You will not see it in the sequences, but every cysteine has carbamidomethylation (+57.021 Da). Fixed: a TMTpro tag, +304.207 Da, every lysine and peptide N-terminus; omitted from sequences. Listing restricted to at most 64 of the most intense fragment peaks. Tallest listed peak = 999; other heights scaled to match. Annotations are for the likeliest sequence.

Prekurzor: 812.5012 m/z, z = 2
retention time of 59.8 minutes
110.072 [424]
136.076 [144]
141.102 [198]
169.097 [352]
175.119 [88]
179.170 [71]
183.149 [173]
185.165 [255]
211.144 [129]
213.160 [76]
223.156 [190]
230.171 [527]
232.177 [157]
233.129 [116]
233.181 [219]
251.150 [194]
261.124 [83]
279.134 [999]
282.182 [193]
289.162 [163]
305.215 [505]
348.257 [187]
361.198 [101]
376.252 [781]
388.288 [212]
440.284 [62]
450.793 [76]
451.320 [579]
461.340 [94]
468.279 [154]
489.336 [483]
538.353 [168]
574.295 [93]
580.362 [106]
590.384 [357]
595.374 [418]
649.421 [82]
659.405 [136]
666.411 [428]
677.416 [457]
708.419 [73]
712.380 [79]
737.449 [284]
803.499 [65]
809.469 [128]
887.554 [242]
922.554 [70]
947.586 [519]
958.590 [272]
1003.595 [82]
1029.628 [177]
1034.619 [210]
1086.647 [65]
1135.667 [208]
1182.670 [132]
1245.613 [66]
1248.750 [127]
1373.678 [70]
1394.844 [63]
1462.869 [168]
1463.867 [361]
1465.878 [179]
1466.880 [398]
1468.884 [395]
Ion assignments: 451.320 y1 +K, 538.353 y2 +S, 595.374 y3 +G, 666.411 y4 +A, 737.449 y5 +A, 947.586 y7 +PL, 1034.619 y8 +S, 1135.667 y9 +T, 1248.750 y10 +I, 376.252 b1 +A, 489.336 b2 +I, 590.384 b3 +T, 677.416 b4 +S, 887.554 b6 +PL, 958.590 b7 +A, 1029.628 b8 +A, 1086.647 b9 +G, 659.405 b4-H2O, 348.257 a1, 461.340 a2, 649.421 a4, 803.499 prec-H2O^2, 183.149 int(PL-CO), 211.144 int(PL), 282.182 int(PLA), 305.215 whole tag
Hits:
- AITSPLAAGSK (0.99)
Mods: only the fixed ones | Elemental formula: C60[13C]14H128N14[15N]4O21 | Calculated mass: 1622.9853 Da | Matched intensity: 50% | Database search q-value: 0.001 | From protein: HMG domain-containing protein 4 (HMGXB4, Q9UGU5) | Stretches of unproven order: P5-L6

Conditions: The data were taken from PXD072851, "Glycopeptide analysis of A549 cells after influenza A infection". Sample details: organism: Homo sapiens; influenza A virus; strain: A549; material: cells; fraction: F14. The protease used was trypsin. These are HCD spectra.